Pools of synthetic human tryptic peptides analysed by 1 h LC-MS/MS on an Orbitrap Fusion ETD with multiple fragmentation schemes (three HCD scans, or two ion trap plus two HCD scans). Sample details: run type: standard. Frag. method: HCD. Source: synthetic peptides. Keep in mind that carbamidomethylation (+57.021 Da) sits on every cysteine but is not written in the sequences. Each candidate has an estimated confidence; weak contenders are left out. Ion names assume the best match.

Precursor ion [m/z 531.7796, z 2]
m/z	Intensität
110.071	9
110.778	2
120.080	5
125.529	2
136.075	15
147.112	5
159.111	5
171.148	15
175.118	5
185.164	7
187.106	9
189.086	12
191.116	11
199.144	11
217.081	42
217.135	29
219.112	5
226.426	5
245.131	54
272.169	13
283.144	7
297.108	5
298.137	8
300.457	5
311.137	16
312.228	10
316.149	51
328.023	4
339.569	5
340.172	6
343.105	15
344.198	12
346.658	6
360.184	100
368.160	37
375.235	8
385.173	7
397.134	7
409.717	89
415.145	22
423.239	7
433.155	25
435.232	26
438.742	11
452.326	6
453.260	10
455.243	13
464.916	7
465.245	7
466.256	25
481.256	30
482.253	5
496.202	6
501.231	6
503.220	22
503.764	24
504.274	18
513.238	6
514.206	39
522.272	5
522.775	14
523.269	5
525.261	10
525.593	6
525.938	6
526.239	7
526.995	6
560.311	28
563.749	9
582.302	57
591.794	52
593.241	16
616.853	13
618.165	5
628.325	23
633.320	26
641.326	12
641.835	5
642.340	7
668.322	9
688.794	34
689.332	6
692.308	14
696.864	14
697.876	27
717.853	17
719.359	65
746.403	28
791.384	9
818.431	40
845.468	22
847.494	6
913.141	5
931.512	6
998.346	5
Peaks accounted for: y(5)(2+) = 360.184; y(6)(2+) = 409.717; y(5) = 719.359; y(4) = 582.302; b(2) = 245.131; y(6) = 818.431; b(4) = 481.256; a(2) = 217.135; y(3) = 435.232; y(7)(2+) = 466.256; b(5) = 628.325; internal FY = 311.137; immonium Y = 136.075; prec-H2O(2+) = 522.775; y(2) = 272.169; b(3) = 344.198; a(4) = 453.260; immonium H = 110.071; b(6) = 791.384; y(4)-NH3(2+) = 283.144; y(7) = 931.512; y(1) = 175.118; prec-NH3(2+) = 523.269; immonium F = 120.080
Top candidate: MLVHFYPR [99%]
Mods: none | Molecular formula: C51H75N13O10S | Precursor mass error: -3.2 ppm | Order taken from the database: none